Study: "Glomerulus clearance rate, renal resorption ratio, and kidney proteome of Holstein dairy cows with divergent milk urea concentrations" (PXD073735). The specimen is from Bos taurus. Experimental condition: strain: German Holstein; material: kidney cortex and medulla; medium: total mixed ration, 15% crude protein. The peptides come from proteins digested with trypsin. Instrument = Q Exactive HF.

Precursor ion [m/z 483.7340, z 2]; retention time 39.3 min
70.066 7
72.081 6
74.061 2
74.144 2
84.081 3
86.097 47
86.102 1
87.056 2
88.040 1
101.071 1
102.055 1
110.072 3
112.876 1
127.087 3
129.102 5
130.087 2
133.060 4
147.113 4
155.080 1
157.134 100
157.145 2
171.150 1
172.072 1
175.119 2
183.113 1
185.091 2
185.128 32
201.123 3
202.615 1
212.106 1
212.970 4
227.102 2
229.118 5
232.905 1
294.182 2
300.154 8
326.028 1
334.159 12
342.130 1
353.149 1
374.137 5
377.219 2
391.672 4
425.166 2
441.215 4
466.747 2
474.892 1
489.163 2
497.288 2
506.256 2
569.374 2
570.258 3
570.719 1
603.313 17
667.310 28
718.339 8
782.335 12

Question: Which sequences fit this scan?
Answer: AIDPEM[Oxidation]FK, 0.99

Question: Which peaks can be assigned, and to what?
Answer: imm(P) 70.066; imm(K-NH3) 84.081; imm(L/I) 86.097; imm(D) 88.040; imm(E) 102.055; y1-H2O+ 129.102; y1-NH3+ 130.087; y1+ 147.113; a2+ 157.134; b2+ 185.128; int. ID-CO 201.123; int. PE 227.102; int. ID 229.118; y2+ 294.182; b3+ 300.154; y5++ 334.159; int. DPE 342.130; int. PEM[Oxidation] 374.137; y3-CH4SO+ 377.219; y6++ 391.672; y3+ 441.215; int. DPEM[Oxidation] 489.163; y4-CH4SO+ 506.256; y4+ 570.258; y5-CH4SO+ 603.313; y5+ 667.310; y6-CH4SO+ 718.339; y6+ 782.335

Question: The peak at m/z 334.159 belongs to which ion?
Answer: At m/z 334.159 the ion is y5++, which denotes the last 5 residues (PEMFK), charge 2+.

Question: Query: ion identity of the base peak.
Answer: For m/z 157.134, the assignment is a2+: the first 2 residues (AI), charge 1+, minus CO.

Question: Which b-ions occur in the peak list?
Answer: b2 and b3.

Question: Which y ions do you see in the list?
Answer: y1, y2, y3, y4, y5 and y6.